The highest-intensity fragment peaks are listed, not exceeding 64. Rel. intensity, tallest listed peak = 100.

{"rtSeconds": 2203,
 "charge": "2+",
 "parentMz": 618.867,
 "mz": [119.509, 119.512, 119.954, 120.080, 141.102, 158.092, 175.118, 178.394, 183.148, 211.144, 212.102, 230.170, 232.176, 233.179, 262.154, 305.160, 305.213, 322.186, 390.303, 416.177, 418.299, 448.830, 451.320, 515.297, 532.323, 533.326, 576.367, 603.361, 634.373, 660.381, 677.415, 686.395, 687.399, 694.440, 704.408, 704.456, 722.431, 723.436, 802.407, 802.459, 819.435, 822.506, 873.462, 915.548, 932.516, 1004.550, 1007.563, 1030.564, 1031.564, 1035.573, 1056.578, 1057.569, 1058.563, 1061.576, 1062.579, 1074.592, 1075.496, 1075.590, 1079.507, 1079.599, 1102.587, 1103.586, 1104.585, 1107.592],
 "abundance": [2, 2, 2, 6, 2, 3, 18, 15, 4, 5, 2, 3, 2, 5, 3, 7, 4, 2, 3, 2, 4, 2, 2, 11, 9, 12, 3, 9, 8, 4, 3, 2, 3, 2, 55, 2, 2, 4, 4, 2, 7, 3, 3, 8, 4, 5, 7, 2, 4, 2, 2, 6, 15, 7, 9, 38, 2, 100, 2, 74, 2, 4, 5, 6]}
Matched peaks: 175.118 y1 | 322.186 y2 | 532.323 y4 | 603.361 y5 | 704.408 y6 | 819.435 y7 | 418.299 b1 | 533.326 b2 | 634.373 b3 | 802.459 b5 | 915.548 b6 | 158.092 y1-NH3 | 305.160 y2-NH3 | 515.297 y4-NH3 | 686.395 y6-H2O | 802.407 y7-NH3 | 687.399 b4-H2O | 390.303 a1 | 120.080 imm F | 305.213 tag ion
Possible peptides: {"(tmtpro)-LDTAPLFR": "secure, 99%"}
Chemical formula: C51[13C]7H94N12[15N]2O15 | Share of listed intensity explained: 32% | Bonds covered: 7 of 7 | From protein: Uncharacterized protein YLL056C (YLL056C, Q12177)

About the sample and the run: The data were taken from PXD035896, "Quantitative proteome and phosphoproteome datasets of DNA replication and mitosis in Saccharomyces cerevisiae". Organism of origin: Saccharomyces cerevisiae. The sample: strain: W303; material: cells; genotype: wild type; medium: YEPD (yeast extract, peptone, glucose); method: TMT isobaric labelling. The digest was prepared with trypsin. Fragmentation by HCD.